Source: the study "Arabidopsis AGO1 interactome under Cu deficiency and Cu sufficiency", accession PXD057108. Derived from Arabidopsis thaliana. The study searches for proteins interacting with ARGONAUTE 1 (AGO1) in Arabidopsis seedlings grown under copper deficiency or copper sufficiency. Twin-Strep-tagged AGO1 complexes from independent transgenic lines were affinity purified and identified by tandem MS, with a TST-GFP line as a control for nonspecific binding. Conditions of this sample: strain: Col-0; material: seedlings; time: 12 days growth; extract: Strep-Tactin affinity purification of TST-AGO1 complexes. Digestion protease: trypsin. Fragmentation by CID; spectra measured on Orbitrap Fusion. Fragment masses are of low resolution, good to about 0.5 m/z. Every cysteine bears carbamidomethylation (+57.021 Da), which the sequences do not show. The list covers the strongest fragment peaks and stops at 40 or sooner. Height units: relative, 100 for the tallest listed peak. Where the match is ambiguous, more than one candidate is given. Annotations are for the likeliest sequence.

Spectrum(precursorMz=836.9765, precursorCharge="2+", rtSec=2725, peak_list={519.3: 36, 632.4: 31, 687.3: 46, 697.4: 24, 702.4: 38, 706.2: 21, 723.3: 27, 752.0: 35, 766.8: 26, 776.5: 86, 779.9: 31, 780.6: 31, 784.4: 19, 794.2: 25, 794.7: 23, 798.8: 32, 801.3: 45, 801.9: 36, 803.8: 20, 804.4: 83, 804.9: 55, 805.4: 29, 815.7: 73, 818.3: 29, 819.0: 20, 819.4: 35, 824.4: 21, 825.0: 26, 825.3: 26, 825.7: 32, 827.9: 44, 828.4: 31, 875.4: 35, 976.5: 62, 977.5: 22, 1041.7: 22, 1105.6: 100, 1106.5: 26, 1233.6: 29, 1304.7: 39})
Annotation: 519.3 [y5]; 632.4 [y6]; 776.5 [y8]; 875.4 [y9]; 976.5 [y10]; 1105.6 [y11]; 1233.6 [y12]; 1304.7 [y13]; 752.0 [y15++]; 697.4 [b7]; 1041.7 [b11]; 702.4 [y14++ or y7-NH3]; 827.9 [p-H2O++]; 977.5 [y10 iso1]; 1106.5 [y11 iso1]
Candidate: AVVVAKETVGSLGGMVR
Confidence in the match: 99%
Modifications: none | Theoretical neutral mass: 1671.9342 Da | Explained intensity: 43% | Neutral mass: 1671.938 Da | Stretches of unproven order: A1-V2, G10-S11, G13-R17